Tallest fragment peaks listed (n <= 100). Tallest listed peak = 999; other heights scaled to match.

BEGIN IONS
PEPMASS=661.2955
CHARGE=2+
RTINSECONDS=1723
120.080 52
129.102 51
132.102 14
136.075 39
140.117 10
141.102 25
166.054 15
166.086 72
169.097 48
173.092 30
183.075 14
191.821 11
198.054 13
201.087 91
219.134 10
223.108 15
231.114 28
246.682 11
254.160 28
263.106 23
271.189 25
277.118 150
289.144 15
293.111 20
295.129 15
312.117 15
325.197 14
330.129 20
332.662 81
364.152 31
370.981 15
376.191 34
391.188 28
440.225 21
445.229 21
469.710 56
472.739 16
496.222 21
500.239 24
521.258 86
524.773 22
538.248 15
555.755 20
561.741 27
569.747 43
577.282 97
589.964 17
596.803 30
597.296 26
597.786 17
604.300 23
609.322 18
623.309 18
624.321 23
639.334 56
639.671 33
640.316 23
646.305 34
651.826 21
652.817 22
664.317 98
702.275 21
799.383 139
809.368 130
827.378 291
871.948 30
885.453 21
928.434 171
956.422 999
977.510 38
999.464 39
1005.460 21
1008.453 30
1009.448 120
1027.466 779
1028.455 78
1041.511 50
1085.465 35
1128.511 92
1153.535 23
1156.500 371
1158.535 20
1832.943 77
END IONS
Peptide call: APRDHSYEAEF
Reliability: high
Other candidates: none
PTMs: none
Chemical formula: C58H80N16O20
Mass error: +2.2 ppm
Matched intensity: 73%
Order not shown by the fragments: A1-P2
Peak assignments: 956.422 = b8, 1027.466 = b9, 1156.500 = b10, 827.378 = b7, 277.118 = y2-H2O, 799.383 = a7, 809.368 = b7-H2O, 1009.448 = b9-H2O, 664.317 = b6, 577.282 = b5, 1128.511 = a10, 201.087 = int EA, 332.662 = b6++, 166.086 = y1, 469.710 = b8-H2O++, 120.080 = imm(F), 169.097 = b2, 569.747 = b10-H2O++, 999.464 = a9, 136.075 = imm(Y), 646.305 = b6-H2O, 364.152 = int YEA, 173.092 = int EA-CO, 254.160 = int PR, 141.102 = a2, 440.225 = b4, 293.111 = int YE, 330.129 = int EAE, 295.129 = y2, 312.117 = int EAE-H2O, 289.144 = b5++, 325.197 = b3, 183.075 = int EA-H2O

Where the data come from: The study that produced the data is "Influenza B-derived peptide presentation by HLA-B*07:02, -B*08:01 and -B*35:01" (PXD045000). The sample is from Homo sapiens. Sample details: strain: C1R.B*07:02; material: B-lymphoblastoid cells; genotype: transfected with HLA-B*07:02; treatment: uninfected; extract: HLA class I peptides immunopurified with W6/32 antibody; fraction: pool 3. No protease was used to prepare these peptides. The mass spectrometer used for acquisition was Q Exactive.